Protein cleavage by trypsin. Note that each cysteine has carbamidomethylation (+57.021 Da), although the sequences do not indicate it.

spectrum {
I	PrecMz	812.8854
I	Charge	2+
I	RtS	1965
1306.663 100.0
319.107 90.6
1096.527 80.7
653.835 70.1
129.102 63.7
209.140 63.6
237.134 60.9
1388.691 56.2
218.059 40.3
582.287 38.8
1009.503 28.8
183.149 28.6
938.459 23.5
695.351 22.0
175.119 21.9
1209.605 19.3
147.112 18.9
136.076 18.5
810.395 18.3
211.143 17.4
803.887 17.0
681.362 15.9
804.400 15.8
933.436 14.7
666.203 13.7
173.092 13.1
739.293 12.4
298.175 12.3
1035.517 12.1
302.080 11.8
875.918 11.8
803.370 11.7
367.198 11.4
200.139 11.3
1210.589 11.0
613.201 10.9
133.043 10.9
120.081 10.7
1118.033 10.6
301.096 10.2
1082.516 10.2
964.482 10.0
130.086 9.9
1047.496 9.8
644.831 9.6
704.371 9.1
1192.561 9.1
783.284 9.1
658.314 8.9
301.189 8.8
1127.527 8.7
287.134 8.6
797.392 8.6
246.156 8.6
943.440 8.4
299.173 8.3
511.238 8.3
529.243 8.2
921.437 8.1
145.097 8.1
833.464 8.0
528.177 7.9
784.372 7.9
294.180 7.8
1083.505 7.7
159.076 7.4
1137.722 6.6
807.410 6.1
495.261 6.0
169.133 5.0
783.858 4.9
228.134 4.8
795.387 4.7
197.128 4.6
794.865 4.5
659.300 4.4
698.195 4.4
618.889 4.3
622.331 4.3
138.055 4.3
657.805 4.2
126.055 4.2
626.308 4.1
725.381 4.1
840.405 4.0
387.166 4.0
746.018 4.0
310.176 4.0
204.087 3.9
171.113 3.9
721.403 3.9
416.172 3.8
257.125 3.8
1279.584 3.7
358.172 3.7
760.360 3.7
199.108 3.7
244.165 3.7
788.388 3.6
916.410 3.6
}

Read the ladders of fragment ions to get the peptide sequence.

The precursor m/z of 812.8854 at charge 2+ translates to a neutral mass of 1623.756 Da.

y ladder, starting at 19.018 for water plus a proton, read from the C-terminus:
y1 147.112: +128.094 = K
y2 310.176: +163.064 = Y
y3 367.198: +57.022 = G
y4 495.261: +128.063 = Q
y5 582.287: +87.026 = S
y6 681.362: +99.075 = V
y7 810.395: +129.033 = E
y8 938.459: +128.064 = Q
y9 1009.503: +71.044 = A
y10 1096.527: +87.024 = S
y11 1209.605: +113.078 = L/I
y12 1306.663: +97.058 = P
MH+ - last y ion: 318.10 = a stretch that the mass alone does not identify

b series, read from the N-terminus, beginning at a proton (1.007):
b2 218.059: +217.052 = perhaps C(+57.02) + G (order unknown)
b3 319.107: +101.048 = T
b5 529.243: +210.136 = perhaps L/I + P (order unknown)

The steps fix <217.052>TPLSAQEVSQGYK, where a mass stands for residues that they leave open. Read L as L or I.

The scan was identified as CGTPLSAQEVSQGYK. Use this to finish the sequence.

C(+57.02)G accounts for the 217.052 gap (calc. 217.052).
Calculated mass 1623.756 Da; observed 1623.756 Da.

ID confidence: 0.99
Fragment assignments: 129.102: y1-H2O, 130.086: y1-NH3, 133.043: a1, 136.076: imm Y, 147.112: y1, 159.076: internal GT, 171.113: internal TP-CO, 183.149: internal PL-CO, 199.108: internal TP, 211.143: internal PL, 218.059: b2, 287.134: internal SAQ, 298.175: internal PLS, 301.096: b3-H2O, 310.176: y2, 319.107: b3, 367.198: y3, 495.261: y4, 511.238: b5-H2O, 529.243: b5, 582.287: y5, 644.831: y12-H2O^2, 653.835: y12^2, 681.362: y6, 695.351: y13-H2O^2, 803.887: prec-H2O^2, 810.395: y7, 921.437: y8-NH3, 938.459: y8, 1009.503: y9, 1096.527: y10, 1209.605: y11, 1306.663: y12